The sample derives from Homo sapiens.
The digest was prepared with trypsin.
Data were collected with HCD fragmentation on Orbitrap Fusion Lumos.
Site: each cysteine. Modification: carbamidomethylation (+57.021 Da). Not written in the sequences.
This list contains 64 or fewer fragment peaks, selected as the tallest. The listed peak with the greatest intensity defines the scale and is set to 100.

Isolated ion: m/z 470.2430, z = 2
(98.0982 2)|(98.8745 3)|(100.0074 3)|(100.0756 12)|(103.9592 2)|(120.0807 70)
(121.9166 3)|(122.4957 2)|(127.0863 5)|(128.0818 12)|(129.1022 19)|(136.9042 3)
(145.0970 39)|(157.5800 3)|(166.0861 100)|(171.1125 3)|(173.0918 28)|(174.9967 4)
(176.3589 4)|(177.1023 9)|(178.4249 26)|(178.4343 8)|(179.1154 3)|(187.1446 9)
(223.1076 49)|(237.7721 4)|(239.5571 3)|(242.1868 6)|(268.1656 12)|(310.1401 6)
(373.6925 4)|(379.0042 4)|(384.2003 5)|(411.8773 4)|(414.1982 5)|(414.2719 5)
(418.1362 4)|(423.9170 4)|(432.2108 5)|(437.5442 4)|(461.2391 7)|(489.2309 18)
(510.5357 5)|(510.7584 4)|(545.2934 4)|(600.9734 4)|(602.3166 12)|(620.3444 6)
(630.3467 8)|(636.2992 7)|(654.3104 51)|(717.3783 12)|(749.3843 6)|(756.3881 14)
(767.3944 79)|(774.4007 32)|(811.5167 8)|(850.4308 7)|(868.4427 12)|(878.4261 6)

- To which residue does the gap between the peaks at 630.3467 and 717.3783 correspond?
  Observed 87.0316, residue mass 87.0320, matched to serine (S).

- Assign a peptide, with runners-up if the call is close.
  1. ATIKSESGF	firm

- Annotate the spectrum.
  - imm(F), 120.08
- a2, 145.10
- y1, 166.09
- b2, 173.09
- y2, 223.11
- int. IK, 242.19
- b3-18, 268.17
- y3, 310.14
- y7^2+, 384.20
- b4, 414.27
- int. KSES, 432.21
- parent-18^2+, 461.24
- b6, 630.35
- y6-18, 636.30
- y6, 654.31
- b7, 717.38
- y7-18, 749.38
- b8-18, 756.39
- y7, 767.39
- b8, 774.40
- y8-18, 850.43
- y8, 868.44

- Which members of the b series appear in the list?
  b2, b4, b6, b7 and b8.

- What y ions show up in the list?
  y1, y2, y3, y6, y7 and y8.